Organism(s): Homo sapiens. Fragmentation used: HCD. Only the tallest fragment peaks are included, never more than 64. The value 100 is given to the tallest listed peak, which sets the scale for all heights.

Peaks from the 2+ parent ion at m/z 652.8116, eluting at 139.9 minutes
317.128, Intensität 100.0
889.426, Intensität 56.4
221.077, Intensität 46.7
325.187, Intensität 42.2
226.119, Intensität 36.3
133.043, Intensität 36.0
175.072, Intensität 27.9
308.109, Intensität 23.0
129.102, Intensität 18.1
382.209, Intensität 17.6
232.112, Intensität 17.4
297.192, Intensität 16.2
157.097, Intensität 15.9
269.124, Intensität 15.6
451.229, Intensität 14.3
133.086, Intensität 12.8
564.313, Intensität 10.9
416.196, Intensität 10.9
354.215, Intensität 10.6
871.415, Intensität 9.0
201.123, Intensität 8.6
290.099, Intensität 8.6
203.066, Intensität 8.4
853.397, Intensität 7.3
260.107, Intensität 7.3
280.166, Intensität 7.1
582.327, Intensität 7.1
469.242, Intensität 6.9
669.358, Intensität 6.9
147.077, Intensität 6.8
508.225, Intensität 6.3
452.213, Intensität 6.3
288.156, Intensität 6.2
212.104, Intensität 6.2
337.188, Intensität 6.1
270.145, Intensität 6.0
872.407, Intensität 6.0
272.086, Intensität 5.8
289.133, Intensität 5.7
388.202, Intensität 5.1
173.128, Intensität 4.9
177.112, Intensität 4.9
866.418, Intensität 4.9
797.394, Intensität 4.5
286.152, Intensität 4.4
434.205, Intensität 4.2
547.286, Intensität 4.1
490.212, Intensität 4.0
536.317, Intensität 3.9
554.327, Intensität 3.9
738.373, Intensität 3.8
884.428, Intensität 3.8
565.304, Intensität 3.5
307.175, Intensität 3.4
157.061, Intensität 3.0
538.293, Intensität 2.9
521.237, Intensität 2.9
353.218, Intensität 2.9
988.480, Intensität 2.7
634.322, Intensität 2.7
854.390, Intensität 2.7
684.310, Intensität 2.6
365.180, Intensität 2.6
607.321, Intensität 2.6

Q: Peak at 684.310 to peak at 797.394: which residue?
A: Here the gap is 113.084, a match for leucine or isoleucine (L/I) with its residue mass of 113.084.

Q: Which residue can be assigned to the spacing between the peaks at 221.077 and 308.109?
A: They sit 87.032 apart, and that matches serine (S) (residue mass 87.032).

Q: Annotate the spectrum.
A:
* 221.077 = y2 +SD
* 308.109 = y3 +S
* 508.225 = y5 +SL
* 889.426 = y9
* 157.097 = b2 +GV
* 317.128 = b3 +C[Carbamidomethyl]
* 416.196 = b4 +V
* 684.310 = b7 +PNG
* 797.394 = b8 +L
* 884.428 = b9 +S
* 203.066 = y2-H2O
* 290.099 = y3-H2O
* 490.212 = y5-H2O
* 871.415 = y9-H2O
* 872.407 = y9-NH3
* 866.418 = b9-H2O
* 129.102 = a2
* 289.133 = a3
* 388.202 = a4
* 147.077 = int. SS-CO
* 157.061 = int. SS-H2O
* 173.128 = int. LS-CO
* 175.072 = int. SS
* 201.123 = int. LS
* 212.104 = int. PN
* 232.112 = int. VC[Carbamidomethyl]-CO
* 260.107 = int. VC[Carbamidomethyl]
* 269.124 = int. PNG
* 270.145 = int. SLS-H2O
* 288.156 = int. SLS
* 382.209 = int. PNGL
* 469.242 = int. PNGLS
* 582.327 = int. PNGLSL
* 133.043 = imm. C(cam)

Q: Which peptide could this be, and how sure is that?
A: GVC[Carbamidomethyl]VPNGLSLSSD, 99%

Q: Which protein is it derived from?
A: Sulfate transporter (SLC26A2, P50443), residues 727 to 739.

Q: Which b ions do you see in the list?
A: b2, b3, b4, b7, b8 and b9.